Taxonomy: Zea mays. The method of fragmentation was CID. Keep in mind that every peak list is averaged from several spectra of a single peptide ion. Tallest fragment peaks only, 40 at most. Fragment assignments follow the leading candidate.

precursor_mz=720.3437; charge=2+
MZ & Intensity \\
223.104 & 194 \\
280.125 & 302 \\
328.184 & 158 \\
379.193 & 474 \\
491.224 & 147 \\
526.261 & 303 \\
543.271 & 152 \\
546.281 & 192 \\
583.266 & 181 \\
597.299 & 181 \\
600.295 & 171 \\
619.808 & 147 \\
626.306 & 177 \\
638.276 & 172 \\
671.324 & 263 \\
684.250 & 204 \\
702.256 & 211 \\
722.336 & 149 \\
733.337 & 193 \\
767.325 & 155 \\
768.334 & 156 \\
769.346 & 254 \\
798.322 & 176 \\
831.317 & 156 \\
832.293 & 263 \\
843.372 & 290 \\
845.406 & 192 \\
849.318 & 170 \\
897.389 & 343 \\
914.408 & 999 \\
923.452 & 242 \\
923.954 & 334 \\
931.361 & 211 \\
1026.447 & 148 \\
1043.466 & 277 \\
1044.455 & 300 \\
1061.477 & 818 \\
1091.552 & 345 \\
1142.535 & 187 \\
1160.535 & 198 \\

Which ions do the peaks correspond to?
- 223.104: y2
- 280.125: y3
- 379.193: y4
- 526.261: y5
- 597.299: y6
- 769.346: y8
- 897.389: y10
- 328.184: b3
- 543.271: b5
- 600.295: b6
- 671.324: b7
- 843.372: b9
- 914.408: b10
- 1061.477: b11
- 1160.535: b12
- 583.266: b6-NH3
- 1043.466: b11-H2O
- 1044.455: b11-NH3
- 1142.535: b12-H2O

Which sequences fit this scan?
LVDTNGAGDAFVGGF
Assignment confidence: firm
Alternative assignments: none in contention

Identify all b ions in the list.
b3, b5, b6, b7, b9, b10, b11 and b12.

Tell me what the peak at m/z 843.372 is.
The peak at m/z 843.372 comes from b9, that is, the first 9 residues (LVDTNGAGD), charge 1+.

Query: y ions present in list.
y2, y3, y4, y5, y6, y8 and y10.